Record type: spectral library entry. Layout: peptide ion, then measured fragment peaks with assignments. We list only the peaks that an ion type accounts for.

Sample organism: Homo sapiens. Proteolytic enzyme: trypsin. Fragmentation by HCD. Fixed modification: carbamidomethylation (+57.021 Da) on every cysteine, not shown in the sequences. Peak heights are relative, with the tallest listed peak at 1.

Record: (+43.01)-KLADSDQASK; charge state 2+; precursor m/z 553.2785
mz 84.081 height 0.438 ion immonium K-NH3
mz 86.097 height 0.126 ion immonium L/I
mz 101.071 height 0.036 ion immonium Q
mz 129.102 height 1.000 ion y1-H2O
mz 130.086 height 0.067 ion y1-NH3
mz 147.113 height 0.173 ion y1
mz 172.107 height 0.035 ion b1
mz 234.144 height 0.146 ion y2
mz 285.193 height 0.041 ion b2
mz 305.182 height 0.058 ion y3
mz 339.202 height 0.042 ion b3-NH3
mz 416.212 height 0.059 ion y4-NH3
mz 433.238 height 0.035 ion y4
mz 544.765 height 0.272 ion parent-NH3++
mz 548.270 height 0.041 ion y5
mz 635.294 height 0.064 ion y6
mz 750.316 height 0.119 ion y7
mz 821.358 height 0.231 ion y8
mz 934.437 height 0.060 ion y9
Estimated probability: 0.99

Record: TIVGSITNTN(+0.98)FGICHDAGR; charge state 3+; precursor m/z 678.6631
mz 120.081 height 0.078 ion immonium F
mz 175.119 height 0.074 ion y1
mz 187.144 height 1.000 ion a2
mz 188.103 height 0.034 ion int TN-CO
mz 197.128 height 0.049 ion b2-H2O
mz 198.087 height 0.055 ion int TN-H2O
mz 215.139 height 0.332 ion b2
mz 216.097 height 0.111 ion int TN
mz 226.118 height 0.054 ion int VGS-H2O
mz 244.129 height 0.121 ion int VGS
mz 303.178 height 0.163 ion y3
mz 418.204 height 0.077 ion y4
mz 440.251 height 0.047 ion b5-H2O
mz 516.738 height 0.065 ion y9++
mz 555.264 height 0.087 ion y5
mz 672.791 height 0.032 ion y12-H2O++
mz 681.797 height 0.051 ion y12++
mz 715.291 height 0.156 ion y6
mz 723.314 height 0.077 ion y13-H2O++
mz 723.803 height 0.044 ion y13-NH3++
mz 732.316 height 0.131 ion y13++
mz 828.378 height 0.073 ion y7
mz 852.372 height 0.030 ion y16-NH3++
mz 860.889 height 0.080 ion y16++
mz 885.398 height 0.255 ion y8
mz 1032.467 height 0.195 ion y9
mz 1147.495 height 0.084 ion y10
mz 1248.548 height 0.121 ion y11
mz 1362.586 height 0.116 ion y12
mz 1463.629 height 0.112 ion y13
Estimated probability: 0.95
Other possibilities: TIVGSITN(+0.98)TNFGICHDAGR (0.05)

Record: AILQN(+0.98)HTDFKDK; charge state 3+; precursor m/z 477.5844
mz 110.072 height 0.038 ion immonium H
mz 129.104 height 0.132 ion y1-H2O
mz 130.087 height 0.043 ion y1-NH3
mz 147.114 height 0.105 ion y1
mz 157.135 height 1.000 ion a2
mz 185.130 height 0.275 ion b2
mz 242.152 height 0.143 ion int LQ
mz 244.131 height 0.017 ion y2-H2O
mz 262.142 height 0.137 ion y2
mz 357.180 height 0.051 ion int LQN(+0.98)
mz 390.238 height 0.017 ion y3
mz 416.208 height 0.034 ion y10+++
mz 436.718 height 0.059 ion y7-H2O++
mz 445.725 height 0.100 ion y7++
mz 494.237 height 0.115 ion y8-H2O++
mz 503.240 height 0.153 ion y8++
mz 537.309 height 0.140 ion y4
mz 558.265 height 0.133 ion y9-H2O++
mz 558.760 height 0.245 ion y9-NH3++
mz 567.267 height 0.091 ion y9++
mz 614.807 height 0.193 ion y10-H2O++
mz 615.308 height 0.202 ion y10-H2O++ isotope
mz 623.812 height 0.406 ion y10++
mz 652.337 height 0.037 ion y5
mz 753.384 height 0.132 ion y6
mz 890.438 height 0.098 ion y7
mz 987.456 height 0.071 ion y8-H2O
mz 1005.472 height 0.314 ion y8
Estimated probability: 0.98